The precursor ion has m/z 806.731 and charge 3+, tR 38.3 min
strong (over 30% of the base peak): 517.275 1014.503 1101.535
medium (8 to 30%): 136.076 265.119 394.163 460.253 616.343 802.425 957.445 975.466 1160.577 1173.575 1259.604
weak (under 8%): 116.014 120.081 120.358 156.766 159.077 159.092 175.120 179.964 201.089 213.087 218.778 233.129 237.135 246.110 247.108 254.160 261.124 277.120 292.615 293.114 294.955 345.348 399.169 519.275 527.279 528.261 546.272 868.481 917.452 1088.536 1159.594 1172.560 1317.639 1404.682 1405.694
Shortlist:
1) Q[Deamidated]YPRPSSGTLASASPDWVGPSTR, probability 99%
Modified residues: deamidation on Q1
Formula: C105H160N30O36
Theoretical neutral mass: 2417.1612 Da
Matched intensity: 83%
Protein: Disabled homolog 2-interacting protein (DAB2IP, Q5VWQ8)
Neutral mass: 2417.171 Da
Explained peaks: 136.076 [immonium Y], 159.077 [GT internal], 159.092 [immonium W], 175.120 [y1], 213.087 [PD internal], 233.129 [YP-CO internal], 246.110 [SGT internal], 254.160 [PR internal], 261.124 [YP internal], 265.119 [a2], 293.114 [b2], 399.169 [PDW internal], 460.253 [y4], 517.275 [y5], 528.261 [b4-H2O], 546.272 [b4], 616.343 [y6], 802.425 [y7], 917.452 [y8], 957.445 [b9-H2O], 975.466 [b9], 1014.503 [y9], 1088.536 [b10], 1101.535 [y10], 1259.604 [y12], 1317.639 [b13], 1404.682 [b14], 1405.694 [b14 iso1]

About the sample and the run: Derived from Homo sapiens. Fragmentation method: HCD.